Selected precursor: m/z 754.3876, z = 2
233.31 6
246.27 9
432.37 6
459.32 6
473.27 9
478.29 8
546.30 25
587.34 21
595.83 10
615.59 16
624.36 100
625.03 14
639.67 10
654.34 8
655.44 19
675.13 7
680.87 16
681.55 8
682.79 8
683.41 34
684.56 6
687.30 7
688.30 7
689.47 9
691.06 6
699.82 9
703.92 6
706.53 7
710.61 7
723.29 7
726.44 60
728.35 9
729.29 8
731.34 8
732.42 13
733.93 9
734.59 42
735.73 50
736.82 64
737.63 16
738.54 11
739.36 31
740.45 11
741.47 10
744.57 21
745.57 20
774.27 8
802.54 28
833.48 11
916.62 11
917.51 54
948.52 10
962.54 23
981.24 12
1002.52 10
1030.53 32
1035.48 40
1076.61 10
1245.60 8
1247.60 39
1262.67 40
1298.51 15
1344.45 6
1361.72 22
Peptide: FIGC[Carbamidomethyl]IDLHNGEVK[Label:13C(6)] (confidence 99%)
Theoretical neutral mass: 1506.7596 Da | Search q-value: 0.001 | Protein: 1-(5-phosphoribosyl)-5-[(5-phosphoribosylamino)methylideneamino] imidazole-4-carboxamide isomerase (HIS6, P40545) | Species: Saccharomyces cerevisiae | Neutral mass: 1506.761 Da
Peaks accounted for:
a2+ 233.31
y8++ 459.32
b4+ 478.29
y10++ 595.83
y11++ 624.36
y12++ 680.87
b6-H2O+ 688.30
y6+ 689.47
b6+ 706.53
y7+ 802.54
y8+ 917.51
y9+ 1030.53
y11+ 1247.60

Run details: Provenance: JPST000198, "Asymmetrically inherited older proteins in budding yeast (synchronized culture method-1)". The sample was taken from Saccharomyces cerevisiae. Recorded for this sample: material: mother cells; treatment: alpha-factor synchronization; time: one cell cycle after G1 release; fraction: fraction 9. Enzymatic digestion was performed using trypsin. The spectra were recorded on LTQ Orbitrap. Low-resolution MS/MS; allow 0.5 m/z on fragment masses.